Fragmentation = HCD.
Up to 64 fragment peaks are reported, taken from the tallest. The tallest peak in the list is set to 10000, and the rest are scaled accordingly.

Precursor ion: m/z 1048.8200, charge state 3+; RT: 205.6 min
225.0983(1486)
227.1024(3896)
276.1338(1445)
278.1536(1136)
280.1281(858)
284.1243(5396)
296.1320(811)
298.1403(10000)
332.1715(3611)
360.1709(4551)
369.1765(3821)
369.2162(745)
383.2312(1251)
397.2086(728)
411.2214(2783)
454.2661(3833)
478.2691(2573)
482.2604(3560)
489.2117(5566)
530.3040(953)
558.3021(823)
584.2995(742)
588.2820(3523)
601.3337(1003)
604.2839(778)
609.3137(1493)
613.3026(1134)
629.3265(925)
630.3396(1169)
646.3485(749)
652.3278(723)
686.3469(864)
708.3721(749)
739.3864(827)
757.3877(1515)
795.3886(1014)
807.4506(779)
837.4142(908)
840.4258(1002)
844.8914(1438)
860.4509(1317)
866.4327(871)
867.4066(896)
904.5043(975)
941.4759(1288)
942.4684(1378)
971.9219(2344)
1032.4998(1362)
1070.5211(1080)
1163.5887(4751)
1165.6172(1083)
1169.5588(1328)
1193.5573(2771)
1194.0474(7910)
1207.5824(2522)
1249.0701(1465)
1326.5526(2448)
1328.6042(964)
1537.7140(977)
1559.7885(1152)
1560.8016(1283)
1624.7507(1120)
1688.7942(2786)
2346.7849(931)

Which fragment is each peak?
y(2) +MK 278.15; y(4) +SI 478.27; y(6) +FN 739.39; y(7) +T 840.43; y(8) +T 941.48; y(9) +E 1070.52; y(10) +H 1207.58; y(10) 2+ 604.28; y(13) +C(+57.02)GI 1537.71; y(14) +S 1624.75; b(2) +PE 227.10; b(3) +A 298.14; b(4) +L 411.22; b(5) +F 558.30; b(6) +Q 686.35; y(11)-NH3 2+ 652.33; b(3)-H2O 280.13; a(4) 383.23

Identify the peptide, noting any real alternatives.
PEALFQPC(+57.02)FLGMESC(+57.02)GIHETTFNSIMK (99%)

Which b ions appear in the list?
b2, b3, b4, b5 and b6.

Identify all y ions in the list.
y2, y4, y6, y7, y8, y9, y10, y13 and y14.